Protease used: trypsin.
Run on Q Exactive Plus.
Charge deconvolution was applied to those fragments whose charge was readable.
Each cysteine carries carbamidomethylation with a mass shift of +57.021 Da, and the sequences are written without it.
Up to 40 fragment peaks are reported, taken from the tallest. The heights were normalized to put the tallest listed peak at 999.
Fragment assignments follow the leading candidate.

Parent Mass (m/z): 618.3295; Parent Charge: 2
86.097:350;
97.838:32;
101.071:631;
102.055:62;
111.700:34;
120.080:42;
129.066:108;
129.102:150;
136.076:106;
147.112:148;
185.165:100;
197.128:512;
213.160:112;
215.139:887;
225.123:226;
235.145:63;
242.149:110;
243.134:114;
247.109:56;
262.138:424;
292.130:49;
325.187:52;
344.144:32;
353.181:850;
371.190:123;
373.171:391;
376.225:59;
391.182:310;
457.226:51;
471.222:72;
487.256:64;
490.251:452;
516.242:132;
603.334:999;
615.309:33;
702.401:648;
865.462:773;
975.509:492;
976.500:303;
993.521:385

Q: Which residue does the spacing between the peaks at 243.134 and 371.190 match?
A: Observed difference: 128.056. Matching residue: glutamine (Q). Residue mass: 128.059.

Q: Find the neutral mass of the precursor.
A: 1234.644 Da, calculated as (m/z − 1.00728) × 2.

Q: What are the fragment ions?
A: 86.097 [L/I immonium]; 101.071 [Q immonium]; 102.055 [a1]; 129.102 [y1-H2O]; 136.076 [Y immonium]; 147.112 [y1]; 185.165 [int(VL-CO)]; 213.160 [int(VL)]; 215.139 [a2]; 225.123 [b2-H2O]; 242.149 [int(IQ)]; 243.134 [b2]; 262.138 [y2]; 292.130 [int(QY)]; 344.144 [int(VED)]; 353.181 [b3-H2O]; 371.190 [b3]; 373.171 [y3-H2O]; 376.225 [int(YVL)]; 391.182 [y3]; 457.226 [int(LVED)]; 490.251 [y4]; 516.242 [b4-H2O]; 603.334 [y5]; 615.309 [b5-H2O]; 702.401 [y6]; 865.462 [y7]; 975.509 [y8-H2O]; 976.500 [y8-NH3]; 993.521 [y8]

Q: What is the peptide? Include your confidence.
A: EIQYVLVEDK 99%

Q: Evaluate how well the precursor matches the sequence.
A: -0.1 ppm, based on a calculated m/z of 618.3295.